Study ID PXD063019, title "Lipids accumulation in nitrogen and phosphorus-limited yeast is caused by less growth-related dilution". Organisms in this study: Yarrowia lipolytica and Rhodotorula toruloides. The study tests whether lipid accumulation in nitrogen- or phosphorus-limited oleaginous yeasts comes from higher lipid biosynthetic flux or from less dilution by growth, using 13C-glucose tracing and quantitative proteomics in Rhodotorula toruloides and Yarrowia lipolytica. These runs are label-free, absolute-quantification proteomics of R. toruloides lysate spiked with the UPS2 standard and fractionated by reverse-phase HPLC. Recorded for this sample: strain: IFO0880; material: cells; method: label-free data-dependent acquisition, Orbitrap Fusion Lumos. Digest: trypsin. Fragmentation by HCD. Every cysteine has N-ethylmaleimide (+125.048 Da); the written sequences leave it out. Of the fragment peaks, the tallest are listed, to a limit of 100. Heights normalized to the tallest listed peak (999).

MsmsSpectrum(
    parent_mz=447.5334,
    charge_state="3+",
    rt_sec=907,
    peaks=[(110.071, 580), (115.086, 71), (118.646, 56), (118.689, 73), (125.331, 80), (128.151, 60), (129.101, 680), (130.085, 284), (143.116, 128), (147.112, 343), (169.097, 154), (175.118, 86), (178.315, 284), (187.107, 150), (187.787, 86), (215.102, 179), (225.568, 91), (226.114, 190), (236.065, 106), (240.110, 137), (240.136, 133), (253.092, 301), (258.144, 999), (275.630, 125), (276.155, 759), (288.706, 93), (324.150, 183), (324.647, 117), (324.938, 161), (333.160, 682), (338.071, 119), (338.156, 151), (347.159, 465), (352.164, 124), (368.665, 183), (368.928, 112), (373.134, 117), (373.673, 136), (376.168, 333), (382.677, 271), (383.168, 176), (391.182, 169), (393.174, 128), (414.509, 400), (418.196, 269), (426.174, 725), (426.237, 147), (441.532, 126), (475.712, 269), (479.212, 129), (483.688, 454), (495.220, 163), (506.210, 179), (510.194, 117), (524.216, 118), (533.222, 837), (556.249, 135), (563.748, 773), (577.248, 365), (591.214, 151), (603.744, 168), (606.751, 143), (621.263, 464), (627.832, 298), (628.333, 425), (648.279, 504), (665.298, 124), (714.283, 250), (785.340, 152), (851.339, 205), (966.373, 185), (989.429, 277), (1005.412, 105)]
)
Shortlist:
  VDHGFHAADDEK (confident)
Modifications: none; Chemical formula: C57H81N17O21; Measured neutral mass: 1339.578 Da; Order not fixed by the main ion series: G4-F5
Annotation: 258.144: y(2)-H2O, 533.222: b(10)++, 563.748: y(10)++, 276.155: y(2), 129.101: y(1)-H2O, 110.071: immonium H, 648.279: y(6), 347.159: b(6)++, 621.263: y(11)++, 414.509: y(11)+++, 577.248: y(5), 147.112: y(1), 376.168: y(10)+++, 253.092: internal-DH, 130.085: y(1)-NH3, 989.429: y(9), 382.677: b(7)++, 418.196: b(8)++, 475.712: b(9)++, 506.210: y(4), 215.102: b(2), 391.182: y(3), 495.220: y(9)++, 785.340: y(7), 338.156: b(6)-H2O++, 187.107: a(2), 373.673: b(7)-H2O++, 556.249: b(5), 479.212: internal-HGFH, 393.174: y(7)++, 441.532: precursor-H2O+++, 352.164: b(3), 524.216: b(10)-H2O++, 373.134: internal-AADD, 324.647: y(6)++